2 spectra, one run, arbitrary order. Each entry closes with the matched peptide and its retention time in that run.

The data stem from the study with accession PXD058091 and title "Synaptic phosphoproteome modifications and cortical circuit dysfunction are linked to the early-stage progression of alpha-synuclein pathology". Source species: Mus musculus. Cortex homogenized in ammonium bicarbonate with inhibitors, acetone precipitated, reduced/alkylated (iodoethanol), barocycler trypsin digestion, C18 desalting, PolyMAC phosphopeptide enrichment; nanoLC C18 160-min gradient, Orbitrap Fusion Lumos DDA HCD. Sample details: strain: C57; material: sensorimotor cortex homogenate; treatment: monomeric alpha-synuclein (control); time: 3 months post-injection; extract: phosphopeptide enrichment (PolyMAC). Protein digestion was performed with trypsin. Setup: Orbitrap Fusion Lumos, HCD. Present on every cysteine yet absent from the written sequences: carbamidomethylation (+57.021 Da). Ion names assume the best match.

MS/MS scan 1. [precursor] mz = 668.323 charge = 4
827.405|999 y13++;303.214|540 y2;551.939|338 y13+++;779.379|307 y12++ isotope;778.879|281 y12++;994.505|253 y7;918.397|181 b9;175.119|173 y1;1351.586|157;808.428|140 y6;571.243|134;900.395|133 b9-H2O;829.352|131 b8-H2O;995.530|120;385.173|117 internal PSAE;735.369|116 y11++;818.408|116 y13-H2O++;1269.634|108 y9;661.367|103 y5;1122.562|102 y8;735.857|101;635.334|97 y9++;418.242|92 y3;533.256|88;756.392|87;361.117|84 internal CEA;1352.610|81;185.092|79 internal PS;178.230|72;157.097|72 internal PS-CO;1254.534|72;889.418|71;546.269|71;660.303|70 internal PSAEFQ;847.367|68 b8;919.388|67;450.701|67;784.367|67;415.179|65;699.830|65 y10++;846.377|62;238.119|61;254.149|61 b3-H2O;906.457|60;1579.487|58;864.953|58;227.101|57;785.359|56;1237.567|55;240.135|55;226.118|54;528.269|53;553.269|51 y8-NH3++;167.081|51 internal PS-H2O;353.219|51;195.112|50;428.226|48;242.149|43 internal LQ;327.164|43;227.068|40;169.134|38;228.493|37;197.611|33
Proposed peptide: GTLQCEASAVPSAEFQWFKDDKR
Match probability: 99%
tR = 75.4 min

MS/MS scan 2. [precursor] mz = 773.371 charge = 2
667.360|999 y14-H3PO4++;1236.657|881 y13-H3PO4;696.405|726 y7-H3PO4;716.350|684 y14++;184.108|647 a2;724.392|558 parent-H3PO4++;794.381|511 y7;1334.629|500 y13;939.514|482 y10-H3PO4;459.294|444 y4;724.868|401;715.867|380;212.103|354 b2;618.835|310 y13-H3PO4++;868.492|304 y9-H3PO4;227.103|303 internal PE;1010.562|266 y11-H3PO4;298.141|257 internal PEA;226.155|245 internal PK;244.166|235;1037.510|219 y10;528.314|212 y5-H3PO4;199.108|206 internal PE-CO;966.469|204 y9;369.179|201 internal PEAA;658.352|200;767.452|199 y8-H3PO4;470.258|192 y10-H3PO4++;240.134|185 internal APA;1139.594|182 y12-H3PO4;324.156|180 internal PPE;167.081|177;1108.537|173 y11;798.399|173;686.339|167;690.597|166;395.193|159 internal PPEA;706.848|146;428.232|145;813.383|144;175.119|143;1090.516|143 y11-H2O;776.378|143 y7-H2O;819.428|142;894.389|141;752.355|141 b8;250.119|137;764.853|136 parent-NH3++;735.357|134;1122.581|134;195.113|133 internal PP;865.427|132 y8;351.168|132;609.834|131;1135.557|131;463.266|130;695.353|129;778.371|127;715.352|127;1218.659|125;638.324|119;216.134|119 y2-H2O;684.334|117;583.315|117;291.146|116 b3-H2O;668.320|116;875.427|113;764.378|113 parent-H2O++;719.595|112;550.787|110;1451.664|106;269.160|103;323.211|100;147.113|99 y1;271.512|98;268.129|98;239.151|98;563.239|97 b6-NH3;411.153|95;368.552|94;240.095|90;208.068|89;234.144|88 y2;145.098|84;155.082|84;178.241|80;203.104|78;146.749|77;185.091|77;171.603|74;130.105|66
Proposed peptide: NPPEAATAPAS[Phospho]PKSK
Match probability: 99%
tR = 13.0 min